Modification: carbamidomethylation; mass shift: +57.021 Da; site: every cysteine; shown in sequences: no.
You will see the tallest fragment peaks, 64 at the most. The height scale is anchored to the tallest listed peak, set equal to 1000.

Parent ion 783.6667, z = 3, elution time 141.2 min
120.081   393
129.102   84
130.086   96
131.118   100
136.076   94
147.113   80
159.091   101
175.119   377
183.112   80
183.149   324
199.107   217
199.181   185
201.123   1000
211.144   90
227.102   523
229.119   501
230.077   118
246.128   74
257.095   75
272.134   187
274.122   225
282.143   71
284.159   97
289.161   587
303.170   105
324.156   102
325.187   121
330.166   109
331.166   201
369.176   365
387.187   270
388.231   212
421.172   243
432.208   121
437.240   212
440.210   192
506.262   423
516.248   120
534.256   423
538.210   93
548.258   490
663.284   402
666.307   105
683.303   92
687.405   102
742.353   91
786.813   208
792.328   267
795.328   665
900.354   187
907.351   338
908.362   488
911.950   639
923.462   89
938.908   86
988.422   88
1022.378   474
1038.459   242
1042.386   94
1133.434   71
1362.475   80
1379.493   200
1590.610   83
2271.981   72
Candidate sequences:
#1 DLTGFPEPLNDQDDEDCVNR, 0.99
Mods: only the fixed ones | Precursor mass error: -3.4 ppm | Share of listed intensity explained: 73% | Backbone bonds with an ion: 14 of 19 | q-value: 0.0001 | Precursor neutral mass: 2347.978 Da
What each peak is:
201.123  a2
795.328  y13++
289.161  y2
227.102  PE internal
229.119  b2
548.258  y4
908.362  y15++
1022.378  y8
534.256  b5
506.262  a5
663.284  y5
120.081  immonium F
175.119  y1
369.176  b4-H2O
907.351  y7
183.149  PL-CO internal
387.187  b4
792.328  y6
199.107  PE-CO internal
437.240  PEPL internal
388.231  y3
786.813  y13-NH3++
1379.493  y11
440.210  PLND internal
272.134  y2-NH3
325.187  PLN internal
516.248  b5-H2O
230.077  ND internal
330.166  b3
666.307  PEPLND internal
324.156  PEP internal
683.303  PLNDQD internal
211.144  PL internal
1362.475  y11-NH3

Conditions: Origin (species): Macaca mulatta. CSF (50 µL) digested with LysC and trypsin by FASP, desalted on C18 STAGE tips. 1 µg peptides on EASY-nLC 1000, 50 cm C18 column, 270 min gradient, Q Exactive, top 10 fragmentation, label-free quantification. Sample conditions: material: cerebrospinal fluid. Proteins were digested with trypsin. Instrument: Q Exactive (fragmentation by HCD).